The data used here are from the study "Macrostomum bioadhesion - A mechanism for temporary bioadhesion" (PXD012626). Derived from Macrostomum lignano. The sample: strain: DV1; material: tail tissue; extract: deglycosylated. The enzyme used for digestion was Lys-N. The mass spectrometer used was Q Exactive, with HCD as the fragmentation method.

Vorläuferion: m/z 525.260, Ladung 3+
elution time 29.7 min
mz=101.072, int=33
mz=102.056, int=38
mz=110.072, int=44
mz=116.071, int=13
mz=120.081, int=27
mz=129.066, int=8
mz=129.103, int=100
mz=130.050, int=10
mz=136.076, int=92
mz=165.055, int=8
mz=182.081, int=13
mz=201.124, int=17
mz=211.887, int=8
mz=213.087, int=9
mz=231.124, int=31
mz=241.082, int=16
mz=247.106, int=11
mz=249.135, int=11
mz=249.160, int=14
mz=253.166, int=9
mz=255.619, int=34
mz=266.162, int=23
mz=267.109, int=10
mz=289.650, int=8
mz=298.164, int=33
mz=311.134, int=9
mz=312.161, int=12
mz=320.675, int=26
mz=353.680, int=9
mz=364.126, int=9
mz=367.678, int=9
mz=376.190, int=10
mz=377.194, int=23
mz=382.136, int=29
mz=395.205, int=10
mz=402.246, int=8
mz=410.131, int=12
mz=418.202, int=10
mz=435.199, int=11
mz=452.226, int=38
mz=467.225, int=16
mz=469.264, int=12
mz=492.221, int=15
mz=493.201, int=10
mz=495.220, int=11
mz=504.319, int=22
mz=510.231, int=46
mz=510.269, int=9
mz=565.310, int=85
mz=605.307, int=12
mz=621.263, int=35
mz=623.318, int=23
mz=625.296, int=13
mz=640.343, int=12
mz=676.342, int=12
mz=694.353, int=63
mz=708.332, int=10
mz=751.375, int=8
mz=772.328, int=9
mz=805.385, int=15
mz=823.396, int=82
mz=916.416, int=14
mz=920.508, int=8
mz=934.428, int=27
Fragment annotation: 101.072 is imm(Q) | 102.056 is imm(E) | 110.072 is imm(H) | 136.076 is imm(Y) | 182.081 is y1 | 247.106 is b4-NH3^2+ | 249.135 is b2-NH3 | 255.619 is b4^2+ | 266.162 is b2 | 267.109 is internal-HE | 312.161 is b5^2+ | 364.126 is internal-HED-H2O | 367.678 is b6-NH3^2+ | 376.190 is b6^2+ | 377.194 is b3-H2O | 382.136 is internal-HED | 395.205 is b3 | 435.199 is y3-NH3 | 452.226 is y3 | 467.225 is y7-H2O^2+ | 492.221 is b4-H2O | 493.201 is b4-NH3 | 495.220 is internal-HEDL | 510.231 is b4 | 565.310 is y4 | 605.307 is b5-H2O | 623.318 is b5 | 676.342 is y5-H2O | 694.353 is y5 | 751.375 is b6 | 805.385 is y6-H2O | 823.396 is y6 | 934.428 is y7-NH3
Candidates, best first:
#1 KHEDLQEEIRNY: 0.99
Modified residues: none
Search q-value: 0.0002